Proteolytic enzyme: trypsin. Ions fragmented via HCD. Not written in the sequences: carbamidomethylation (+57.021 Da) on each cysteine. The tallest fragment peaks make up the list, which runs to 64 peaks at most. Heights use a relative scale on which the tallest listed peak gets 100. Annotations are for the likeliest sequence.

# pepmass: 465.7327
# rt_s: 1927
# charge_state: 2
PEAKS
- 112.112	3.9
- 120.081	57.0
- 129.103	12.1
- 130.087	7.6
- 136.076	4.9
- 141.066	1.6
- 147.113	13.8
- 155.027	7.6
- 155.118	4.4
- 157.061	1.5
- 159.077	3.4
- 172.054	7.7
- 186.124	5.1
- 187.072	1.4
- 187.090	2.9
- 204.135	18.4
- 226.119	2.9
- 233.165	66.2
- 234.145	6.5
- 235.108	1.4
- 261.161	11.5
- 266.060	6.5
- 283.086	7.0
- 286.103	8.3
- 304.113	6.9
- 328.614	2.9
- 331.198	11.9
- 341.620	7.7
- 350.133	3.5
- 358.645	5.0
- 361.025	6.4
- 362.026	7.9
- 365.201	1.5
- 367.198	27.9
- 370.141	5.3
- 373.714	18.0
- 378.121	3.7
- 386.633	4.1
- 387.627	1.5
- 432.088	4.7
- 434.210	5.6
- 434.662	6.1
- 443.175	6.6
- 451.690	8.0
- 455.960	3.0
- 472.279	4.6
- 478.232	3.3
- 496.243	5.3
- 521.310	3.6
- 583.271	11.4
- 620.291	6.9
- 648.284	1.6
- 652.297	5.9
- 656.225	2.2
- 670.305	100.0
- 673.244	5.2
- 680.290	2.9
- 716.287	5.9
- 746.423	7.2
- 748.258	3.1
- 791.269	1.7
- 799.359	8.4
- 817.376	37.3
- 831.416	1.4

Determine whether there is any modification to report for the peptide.
Reportable modification: yes; deamidation on Q5.

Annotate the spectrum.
[(147.113, "y1 +K"), (204.135, "y2 +G"), (367.198, "y3 +Y"), (496.243, "y4 +Q(+0.98)"), (583.271, "y5 +S"), (670.305, "y6 +S"), (817.376, "y7 +F"), (261.161, "b2 +LF"), (129.103, "y1-H2O"), (130.087, "y1-NH3"), (186.124, "y2-H2O"), (478.232, "y4-H2O"), (652.297, "y6-H2O"), (799.359, "y7-H2O"), (233.165, "a2"), (235.108, "internal FS"), (286.103, "internal SSQ(+0.98)-H2O"), (304.113, "internal SSQ(+0.98)"), (350.133, "internal Q(+0.98)YG"), (120.081, "F immonium"), (136.076, "Y immonium")]

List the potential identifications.
LFSSQ(+0.98)YGK
Estimated probability: 99%

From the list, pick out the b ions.
b2.

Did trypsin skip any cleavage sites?
There are none.

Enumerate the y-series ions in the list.
y1, y2, y3, y4, y5, y6 and y7.

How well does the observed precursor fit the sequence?
Expected m/z 465.7320; deviation +1.5 ppm.